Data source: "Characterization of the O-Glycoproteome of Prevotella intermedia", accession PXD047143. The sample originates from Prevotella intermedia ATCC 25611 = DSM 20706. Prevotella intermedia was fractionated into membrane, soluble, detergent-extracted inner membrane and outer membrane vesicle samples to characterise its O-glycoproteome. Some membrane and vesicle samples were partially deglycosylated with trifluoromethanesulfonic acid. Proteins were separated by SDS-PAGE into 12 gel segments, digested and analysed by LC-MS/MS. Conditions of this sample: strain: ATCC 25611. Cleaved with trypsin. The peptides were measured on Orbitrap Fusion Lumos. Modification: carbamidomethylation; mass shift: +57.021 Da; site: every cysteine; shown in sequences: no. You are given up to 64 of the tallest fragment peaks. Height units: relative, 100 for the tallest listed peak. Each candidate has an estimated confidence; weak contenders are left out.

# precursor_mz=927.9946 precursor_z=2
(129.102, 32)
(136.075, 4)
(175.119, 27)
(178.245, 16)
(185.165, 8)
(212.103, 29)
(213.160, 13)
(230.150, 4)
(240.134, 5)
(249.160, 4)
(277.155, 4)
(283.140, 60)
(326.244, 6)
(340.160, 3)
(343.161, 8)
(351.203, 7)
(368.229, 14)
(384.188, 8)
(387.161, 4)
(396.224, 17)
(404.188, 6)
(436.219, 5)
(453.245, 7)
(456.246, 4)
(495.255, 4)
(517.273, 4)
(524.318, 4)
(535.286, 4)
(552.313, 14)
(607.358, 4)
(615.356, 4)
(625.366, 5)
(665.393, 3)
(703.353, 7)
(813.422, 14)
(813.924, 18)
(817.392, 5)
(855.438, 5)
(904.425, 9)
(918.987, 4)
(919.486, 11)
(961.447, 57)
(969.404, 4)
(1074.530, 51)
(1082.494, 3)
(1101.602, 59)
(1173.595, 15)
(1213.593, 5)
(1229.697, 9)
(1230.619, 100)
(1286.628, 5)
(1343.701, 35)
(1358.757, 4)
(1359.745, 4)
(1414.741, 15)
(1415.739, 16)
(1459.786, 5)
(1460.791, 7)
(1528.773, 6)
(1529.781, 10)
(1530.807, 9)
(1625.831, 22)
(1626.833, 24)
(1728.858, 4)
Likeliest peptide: KTPNAIGVIGSNWLNDR
Confidence in the match: 99%
Monoisotopic mass: 1853.9748 Da; Neutral mass: 1853.975 Da
Identified fragments: 175.119 [y1], 404.188 [y3], 517.273 [y4], 703.353 [y5], 817.392 [y6], 904.425 [y7], 961.447 [y8], 1074.530 [y9], 1173.595 [y10], 1230.619 [y11], 1343.701 [y12], 1414.741 [y13], 1528.773 [y14], 1625.831 [y15], 813.422 [y15(2+)], 230.150 [b2], 625.366 [b6], 387.161 [y3-17], 1213.593 [y11-17], 855.438 [y16-17(2+)], 495.255 [b5-17], 607.358 [b6-18], 918.987 [prec-18(2+)], 919.486 [prec-17(2+)], 212.103 [PN internal], 283.140 [PNA internal], 343.161 [LND internal], 384.188 [TPNA internal], 396.224 [PNAI internal], 453.245 [PNAIG internal], 552.313 [PNAIGV internal], 813.924 [y15(2+) isotope], 1415.739 [y13 isotope], 1529.781 [y14 isotope], 1626.833 [y15 isotope]
Likely also present: VLIATEKPFAAAAVEGIR/2 at m/z 928.53, with 213.160 [b2], 326.244 [b3], 1101.602 [y11], 1229.697 [y12], 1459.786 [y14]